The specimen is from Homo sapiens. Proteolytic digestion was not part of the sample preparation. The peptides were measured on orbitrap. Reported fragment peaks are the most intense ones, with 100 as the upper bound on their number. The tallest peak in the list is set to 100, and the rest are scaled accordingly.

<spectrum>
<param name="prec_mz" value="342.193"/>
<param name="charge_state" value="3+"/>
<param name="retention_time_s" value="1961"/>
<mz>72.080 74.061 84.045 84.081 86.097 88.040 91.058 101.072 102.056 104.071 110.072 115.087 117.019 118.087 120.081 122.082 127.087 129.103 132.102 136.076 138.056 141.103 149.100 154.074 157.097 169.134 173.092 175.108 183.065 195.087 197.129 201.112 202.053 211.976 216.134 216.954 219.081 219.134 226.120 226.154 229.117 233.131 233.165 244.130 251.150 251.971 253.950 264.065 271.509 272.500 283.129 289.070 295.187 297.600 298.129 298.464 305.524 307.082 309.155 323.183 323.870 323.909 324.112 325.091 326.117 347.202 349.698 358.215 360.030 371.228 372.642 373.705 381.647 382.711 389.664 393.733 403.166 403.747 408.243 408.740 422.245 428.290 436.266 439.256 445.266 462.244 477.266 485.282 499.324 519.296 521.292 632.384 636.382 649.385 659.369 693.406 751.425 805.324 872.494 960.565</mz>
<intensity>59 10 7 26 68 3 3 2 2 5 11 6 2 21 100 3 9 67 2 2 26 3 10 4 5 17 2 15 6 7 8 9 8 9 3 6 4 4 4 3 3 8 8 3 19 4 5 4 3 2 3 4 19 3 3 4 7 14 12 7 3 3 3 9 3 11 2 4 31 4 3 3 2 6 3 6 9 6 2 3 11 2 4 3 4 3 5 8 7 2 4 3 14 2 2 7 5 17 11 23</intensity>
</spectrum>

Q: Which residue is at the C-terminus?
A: Valine (V)

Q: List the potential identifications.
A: AM[Oxidation]LGHKPVGV, probability 99%

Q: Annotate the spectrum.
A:
imm(L/I) 86.10
imm(V) 72.08
imm(K-NH3) 84.08
y1 118.09
y2 175.11
y6 636.38
imm(H) 110.07
y7^2 347.20
y7 693.41
int(GHK) 323.18
y5 499.32
y8^2 403.75
y2-H2O 157.10
y9^2 477.27
y9-CH4SO^2 445.27
int(LGHK) 436.27
y4 371.23
b2 219.08
b5-CH4SO 462.24

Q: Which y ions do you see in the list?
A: y1, y2, y4, y5, y6, y7, y8 and y9.

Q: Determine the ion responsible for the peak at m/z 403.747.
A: m/z 403.747 is identified as y8^2, representing the last 8 residues (LGHKPVGV), charge 2+.

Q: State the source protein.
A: MRG/MORF4L-binding protein (MRGBP, Q9NV56), residues 42 to 51.